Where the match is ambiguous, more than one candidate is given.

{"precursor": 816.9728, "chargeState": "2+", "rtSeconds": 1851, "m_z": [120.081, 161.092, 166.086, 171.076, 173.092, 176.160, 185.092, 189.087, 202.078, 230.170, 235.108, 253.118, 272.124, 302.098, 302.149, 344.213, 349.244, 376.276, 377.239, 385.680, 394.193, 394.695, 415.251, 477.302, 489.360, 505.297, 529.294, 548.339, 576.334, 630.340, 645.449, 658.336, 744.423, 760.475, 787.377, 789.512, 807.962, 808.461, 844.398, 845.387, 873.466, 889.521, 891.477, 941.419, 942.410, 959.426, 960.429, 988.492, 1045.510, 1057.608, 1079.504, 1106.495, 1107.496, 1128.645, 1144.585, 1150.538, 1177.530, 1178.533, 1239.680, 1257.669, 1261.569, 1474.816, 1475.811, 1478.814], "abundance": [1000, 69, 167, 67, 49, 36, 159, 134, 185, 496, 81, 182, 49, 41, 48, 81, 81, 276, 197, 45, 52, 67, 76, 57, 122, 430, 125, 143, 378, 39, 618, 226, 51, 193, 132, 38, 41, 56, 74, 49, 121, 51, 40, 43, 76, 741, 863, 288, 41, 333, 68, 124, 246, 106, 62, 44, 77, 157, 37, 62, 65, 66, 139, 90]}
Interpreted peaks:
376.276 → y1
489.360 → y2
645.449 → y4
760.475 → y5
889.521 → y6
1057.608 → y8
1128.645 → y9
377.239 → b1
505.297 → b2
576.334 → b3
744.423 → b5
873.466 → b6
988.492 → b7
1045.510 → b8
1144.585 → b9
1257.669 → b10
349.244 → a1
477.302 → a2
548.339 → a3
807.962 → parent-H2O(2+)
808.461 → parent-NH3(2+)
272.124 → N[+0.9840]GV internal
302.098 → EN[+0.9840]G internal
120.081 → Imm-F
230.170 → cleaved tag
Call: [+229.1629]-FQAPAEN[+0.9840]GVIK[+229.1629], probability 99%
Modifications: a TMT 6/10/11-plex tag on the N-terminus, deamidation on N7 and a TMT 6/10/11-plex tag on K11
Molecular formula: C69[13C]8H123N15[15N]2O21
Error: +1.3 ppm
Backbone bonds with an ion: 9 of 10
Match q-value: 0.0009

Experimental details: Sample: Chryseobacterium sp. P567. Conditions of this sample: strain: WX1; material: cells; time: 24 h; medium: doxycycline degradation medium. Proteolytic enzyme: trypsin. Run on Orbitrap Exploris 480, fragmented with HCD.